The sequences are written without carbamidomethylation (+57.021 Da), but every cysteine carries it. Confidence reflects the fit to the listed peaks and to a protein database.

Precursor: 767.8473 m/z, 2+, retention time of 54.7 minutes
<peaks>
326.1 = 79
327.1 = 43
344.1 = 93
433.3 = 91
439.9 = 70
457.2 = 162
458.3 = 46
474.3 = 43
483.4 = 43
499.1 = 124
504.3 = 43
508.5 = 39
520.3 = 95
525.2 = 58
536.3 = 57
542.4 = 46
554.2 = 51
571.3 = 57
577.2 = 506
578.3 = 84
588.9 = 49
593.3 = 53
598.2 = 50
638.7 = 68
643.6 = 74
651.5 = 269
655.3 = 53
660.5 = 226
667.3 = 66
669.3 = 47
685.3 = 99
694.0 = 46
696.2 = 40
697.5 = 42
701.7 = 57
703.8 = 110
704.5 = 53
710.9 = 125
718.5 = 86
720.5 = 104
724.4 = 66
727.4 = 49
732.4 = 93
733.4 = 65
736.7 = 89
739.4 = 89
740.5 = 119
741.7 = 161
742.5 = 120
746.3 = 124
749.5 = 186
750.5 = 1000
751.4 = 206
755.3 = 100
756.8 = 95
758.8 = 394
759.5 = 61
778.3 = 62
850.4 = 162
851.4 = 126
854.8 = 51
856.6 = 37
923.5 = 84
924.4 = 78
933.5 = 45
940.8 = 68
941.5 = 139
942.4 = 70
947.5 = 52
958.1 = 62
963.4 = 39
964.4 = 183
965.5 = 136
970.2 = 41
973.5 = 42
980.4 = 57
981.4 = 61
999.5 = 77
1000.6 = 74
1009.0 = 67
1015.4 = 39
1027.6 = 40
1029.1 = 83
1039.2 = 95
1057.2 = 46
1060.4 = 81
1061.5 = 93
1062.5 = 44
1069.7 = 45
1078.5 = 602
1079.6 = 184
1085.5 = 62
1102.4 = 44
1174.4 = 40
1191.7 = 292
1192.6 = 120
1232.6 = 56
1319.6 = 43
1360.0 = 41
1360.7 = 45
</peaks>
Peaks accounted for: {"433.3": "y3 +EER", "520.3": "y4 +S", "577.2": "y5 +G", "850.4": "y7 +SW", "964.4": "y8 +N", "1078.5": "y9 +N", "1191.7": "y10 +I", "1319.6": "y11 +Q", "660.5": "y11++", "710.9": "y12++ +T", "344.1": "b3 +NTQ", "457.2": "b4 +I", "571.3": "b5 +N", "685.3": "b6 +N", "1015.4": "b9 +SWG", "1360.7": "b12 +SEE", "1060.4": "y9-H2O", "651.5": "y11-H2O++", "326.1": "b3-H2O", "554.2": "b5-NH3", "667.3": "b6-H2O", "755.3": "b7-NH3", "941.5": "b8-NH3", "1085.5": "b10-NH3", "758.8": "prec-H2O++", "458.3": "b4 isotope", "578.3": "y5 isotope", "942.4": "b8-NH3 isotope", "965.5": "y8 isotope", "1079.6": "y9 isotope", "1192.6": "y10 isotope"}
Proposed sequence: NTQINNSWGSEER - 99%
Formula: C62H95N21O25
Precursor error: -0.5 ppm
Intensity explained: 45%
Bonds covered: 10 of 12
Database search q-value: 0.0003
Species: Canis lupus
Observed mass: 1533.680 Da

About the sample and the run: Source organism: Canis lupus familiaris. Sample details: strain: MDCK; material: extracellular vesicles from conditioned medium; medium: MEM with 5% exosome-depleted FBS; extract: ultracentrifugation pellet, tryptic digest. Digestion of the proteins employed trypsin. Measurements were performed with LTQ Orbitrap Elite as the instrument. Fragment masses are of low resolution, good to about 0.5 m/z.